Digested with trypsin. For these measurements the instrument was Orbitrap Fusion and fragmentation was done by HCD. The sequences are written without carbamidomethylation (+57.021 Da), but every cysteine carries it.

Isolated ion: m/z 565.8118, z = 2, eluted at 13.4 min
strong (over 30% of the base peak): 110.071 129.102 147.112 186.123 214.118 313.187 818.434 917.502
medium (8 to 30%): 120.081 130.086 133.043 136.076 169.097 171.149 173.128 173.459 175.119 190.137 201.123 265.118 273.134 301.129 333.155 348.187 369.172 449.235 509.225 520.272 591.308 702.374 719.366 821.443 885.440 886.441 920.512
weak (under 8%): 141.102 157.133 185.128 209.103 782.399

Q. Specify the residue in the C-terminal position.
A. That is lysine (K).

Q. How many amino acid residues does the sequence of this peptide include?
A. Number of residues: 12.

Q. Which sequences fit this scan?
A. NVVVQAATGSGK
Certainty: near certain
Other candidates: none

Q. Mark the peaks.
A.
m/z 129.102: y1-H2O
m/z 130.086: y1-NH3
m/z 147.112: y1
m/z 186.123: a2
m/z 214.118: b2
m/z 313.187: b3
m/z 348.187: y4
m/z 449.235: y5
m/z 520.272: y6
m/z 591.308: y7
m/z 719.366: y8
m/z 818.434: y9
m/z 917.502: y10

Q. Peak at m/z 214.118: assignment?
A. m/z: 214.118 | Ion: b2 | Description: the first 2 residues (NV), charge 1+

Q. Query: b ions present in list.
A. b2 and b3.

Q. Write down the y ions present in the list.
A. y1, y4, y5, y6, y7, y8, y9 and y10.

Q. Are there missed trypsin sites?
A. No.